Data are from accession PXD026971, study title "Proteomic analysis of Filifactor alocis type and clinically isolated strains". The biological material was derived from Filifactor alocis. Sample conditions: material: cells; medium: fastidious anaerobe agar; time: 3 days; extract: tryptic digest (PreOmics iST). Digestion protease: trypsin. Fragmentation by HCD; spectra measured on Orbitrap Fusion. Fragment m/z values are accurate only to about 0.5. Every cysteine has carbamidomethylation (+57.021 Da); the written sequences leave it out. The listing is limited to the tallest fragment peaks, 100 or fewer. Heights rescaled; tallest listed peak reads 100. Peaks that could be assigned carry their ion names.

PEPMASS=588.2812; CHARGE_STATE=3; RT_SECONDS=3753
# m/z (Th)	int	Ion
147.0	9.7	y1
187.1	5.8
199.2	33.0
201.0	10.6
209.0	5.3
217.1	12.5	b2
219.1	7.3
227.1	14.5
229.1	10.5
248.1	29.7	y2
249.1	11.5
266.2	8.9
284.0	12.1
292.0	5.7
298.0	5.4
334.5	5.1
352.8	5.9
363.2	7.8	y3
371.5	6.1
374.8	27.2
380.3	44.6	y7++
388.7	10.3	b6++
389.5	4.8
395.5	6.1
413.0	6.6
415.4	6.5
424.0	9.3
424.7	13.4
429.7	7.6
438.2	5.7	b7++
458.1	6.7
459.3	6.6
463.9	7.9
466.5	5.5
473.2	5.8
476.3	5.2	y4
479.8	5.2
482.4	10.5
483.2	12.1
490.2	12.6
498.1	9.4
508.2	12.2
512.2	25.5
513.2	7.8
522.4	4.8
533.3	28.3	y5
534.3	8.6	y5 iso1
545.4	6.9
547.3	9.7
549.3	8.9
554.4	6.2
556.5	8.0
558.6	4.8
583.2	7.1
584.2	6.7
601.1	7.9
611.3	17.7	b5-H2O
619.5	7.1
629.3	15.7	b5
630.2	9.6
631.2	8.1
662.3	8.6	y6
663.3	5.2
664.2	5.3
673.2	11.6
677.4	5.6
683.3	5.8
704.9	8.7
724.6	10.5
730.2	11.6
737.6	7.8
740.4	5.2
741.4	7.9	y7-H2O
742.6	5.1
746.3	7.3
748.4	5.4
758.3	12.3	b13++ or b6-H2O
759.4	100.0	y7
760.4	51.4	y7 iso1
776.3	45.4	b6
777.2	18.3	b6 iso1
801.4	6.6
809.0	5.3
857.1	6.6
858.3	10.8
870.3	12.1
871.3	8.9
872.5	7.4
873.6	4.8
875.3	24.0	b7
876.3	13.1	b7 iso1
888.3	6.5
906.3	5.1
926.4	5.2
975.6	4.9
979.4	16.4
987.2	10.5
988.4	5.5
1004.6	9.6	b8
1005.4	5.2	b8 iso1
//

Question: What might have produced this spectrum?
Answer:
#1 ESHQFFVEPEGLDTK	99%